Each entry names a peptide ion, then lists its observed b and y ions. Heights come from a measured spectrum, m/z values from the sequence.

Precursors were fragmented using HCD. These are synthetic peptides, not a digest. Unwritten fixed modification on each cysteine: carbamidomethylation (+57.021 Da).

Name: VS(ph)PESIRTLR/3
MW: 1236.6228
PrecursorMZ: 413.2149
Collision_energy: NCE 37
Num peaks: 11
175.12 869 y1
267.07 80 b2
288.20 90 y2
329.72 60 y5++
373.24 679 y6++
389.25 220 y3
437.76 719 y7++
486.29 999 y8++
545.35 30 y4
745.47 50 y6
874.51 40 y7

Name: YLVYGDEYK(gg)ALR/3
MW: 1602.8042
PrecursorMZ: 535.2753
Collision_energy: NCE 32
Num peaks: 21
175.12 190 y1
277.15 609 b2
288.20 150 y2
301.19 40 y4++
359.24 460 y3
376.22 80 b3
382.72 90 y5++
447.25 20 y6++
504.76 100 y7++
533.27 150 y8++
601.38 420 y4
614.80 480 y9++
664.34 130 y10++
711.33 10 b6
720.88 20 y11++
764.44 370 y5
840.38 10 b7
893.48 230 y6
1008.51 220 y7
1065.53 999 y8
1228.60 270 y9

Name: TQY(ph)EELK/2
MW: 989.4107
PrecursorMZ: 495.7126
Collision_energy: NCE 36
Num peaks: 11
147.11 929 y1
230.11 380 b2
260.20 909 y2
389.24 180 y3
445.19 10 y6++
473.14 150 b3
518.28 200 y4
602.19 110 b4
731.23 30 b5
761.31 999 y5
889.37 90 y6

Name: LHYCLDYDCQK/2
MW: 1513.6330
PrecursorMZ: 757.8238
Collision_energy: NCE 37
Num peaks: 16
147.11 70 y1
251.15 999 b2
275.17 60 y2
414.21 260 b3
435.20 260 y3
550.23 150 y4
551.22 30 y8++
574.24 60 b4
701.28 50 y10++
713.29 160 y5
802.36 70 b6
828.32 110 y6
941.40 80 y7
1080.45 20 b8
1101.43 120 y8
1264.50 160 y9

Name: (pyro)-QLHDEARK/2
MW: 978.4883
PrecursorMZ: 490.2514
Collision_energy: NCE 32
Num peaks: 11
147.11 100 y1
303.21 40 y2
362.18 589 b3
374.25 210 y3
378.19 609 y6++
417.20 110 b7++
477.21 280 b4
503.29 360 y4
606.25 100 b5
618.32 999 y5
833.39 40 b7